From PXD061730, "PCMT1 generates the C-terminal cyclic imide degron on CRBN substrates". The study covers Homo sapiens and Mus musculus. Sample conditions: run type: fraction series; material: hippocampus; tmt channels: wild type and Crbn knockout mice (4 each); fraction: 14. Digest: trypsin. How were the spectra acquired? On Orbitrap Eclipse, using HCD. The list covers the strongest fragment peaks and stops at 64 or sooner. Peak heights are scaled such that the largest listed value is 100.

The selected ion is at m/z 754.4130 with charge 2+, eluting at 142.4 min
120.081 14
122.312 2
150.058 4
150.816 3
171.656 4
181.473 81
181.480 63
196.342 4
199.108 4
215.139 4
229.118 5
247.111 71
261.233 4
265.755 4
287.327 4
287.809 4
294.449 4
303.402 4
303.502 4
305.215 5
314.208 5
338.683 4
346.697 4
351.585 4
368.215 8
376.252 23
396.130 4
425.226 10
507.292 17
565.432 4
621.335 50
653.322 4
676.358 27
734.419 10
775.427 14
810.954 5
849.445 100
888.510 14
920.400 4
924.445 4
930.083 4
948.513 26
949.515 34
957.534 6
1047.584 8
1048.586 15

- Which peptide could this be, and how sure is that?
  [TMTpro]-AMNLDVVLTPM [99%]

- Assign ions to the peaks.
  150.06 is y1, 247.11 is y2, 376.25 is b1, 507.29 is b2, 621.34 is b3, 734.42 is b4, 849.45 is b5, 948.51 is b6, 1047.58 is b7, 199.11 is internal-TP, 215.14 is internal-LT, 229.12 is internal-LD, 314.21 is internal-VLT, 305.22 is tag ion